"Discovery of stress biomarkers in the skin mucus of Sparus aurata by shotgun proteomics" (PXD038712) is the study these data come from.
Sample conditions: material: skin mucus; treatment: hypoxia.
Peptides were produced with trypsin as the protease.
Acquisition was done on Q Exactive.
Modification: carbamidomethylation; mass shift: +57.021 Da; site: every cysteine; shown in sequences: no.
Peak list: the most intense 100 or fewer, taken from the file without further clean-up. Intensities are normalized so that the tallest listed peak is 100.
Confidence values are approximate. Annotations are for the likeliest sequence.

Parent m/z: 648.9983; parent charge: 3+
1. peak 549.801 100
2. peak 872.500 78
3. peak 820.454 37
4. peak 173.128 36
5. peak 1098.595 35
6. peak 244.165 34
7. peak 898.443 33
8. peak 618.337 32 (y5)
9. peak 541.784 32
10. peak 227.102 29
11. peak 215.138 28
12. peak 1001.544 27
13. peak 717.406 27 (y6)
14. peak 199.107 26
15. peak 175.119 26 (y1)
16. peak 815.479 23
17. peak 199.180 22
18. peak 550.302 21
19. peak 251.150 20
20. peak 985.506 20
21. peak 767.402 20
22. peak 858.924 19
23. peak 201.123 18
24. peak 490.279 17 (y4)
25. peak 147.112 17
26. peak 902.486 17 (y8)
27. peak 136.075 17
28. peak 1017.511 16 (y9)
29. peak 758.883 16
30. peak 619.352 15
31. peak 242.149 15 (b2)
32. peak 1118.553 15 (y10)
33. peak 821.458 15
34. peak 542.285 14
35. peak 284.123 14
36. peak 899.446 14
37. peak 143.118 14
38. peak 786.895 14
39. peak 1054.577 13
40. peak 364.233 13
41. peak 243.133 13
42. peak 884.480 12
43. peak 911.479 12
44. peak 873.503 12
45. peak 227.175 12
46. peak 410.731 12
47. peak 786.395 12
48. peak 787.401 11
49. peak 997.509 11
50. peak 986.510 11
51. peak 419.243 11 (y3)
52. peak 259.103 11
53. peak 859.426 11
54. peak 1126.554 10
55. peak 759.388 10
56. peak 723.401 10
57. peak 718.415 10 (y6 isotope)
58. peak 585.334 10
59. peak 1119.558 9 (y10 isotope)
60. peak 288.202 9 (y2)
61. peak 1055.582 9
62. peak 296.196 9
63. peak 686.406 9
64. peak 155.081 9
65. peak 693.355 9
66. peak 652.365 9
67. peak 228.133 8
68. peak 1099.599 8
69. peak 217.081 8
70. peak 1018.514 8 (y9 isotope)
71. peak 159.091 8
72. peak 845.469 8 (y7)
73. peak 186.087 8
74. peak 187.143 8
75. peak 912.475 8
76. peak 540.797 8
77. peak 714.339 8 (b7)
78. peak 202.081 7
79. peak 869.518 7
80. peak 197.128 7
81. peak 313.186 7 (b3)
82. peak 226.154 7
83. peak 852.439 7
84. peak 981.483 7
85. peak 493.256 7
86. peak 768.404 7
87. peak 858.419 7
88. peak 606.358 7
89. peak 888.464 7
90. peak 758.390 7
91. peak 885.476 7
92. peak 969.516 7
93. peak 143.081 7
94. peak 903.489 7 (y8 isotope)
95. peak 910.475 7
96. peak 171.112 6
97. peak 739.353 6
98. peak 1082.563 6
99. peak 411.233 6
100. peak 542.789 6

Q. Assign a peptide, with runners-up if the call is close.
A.
1. IQAANSELTDGQVQAMLR (0.99)

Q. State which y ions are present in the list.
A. y1, y2, y3, y4, y5, y6, y7, y8, y9 and y10.

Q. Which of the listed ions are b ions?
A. b2, b3 and b7.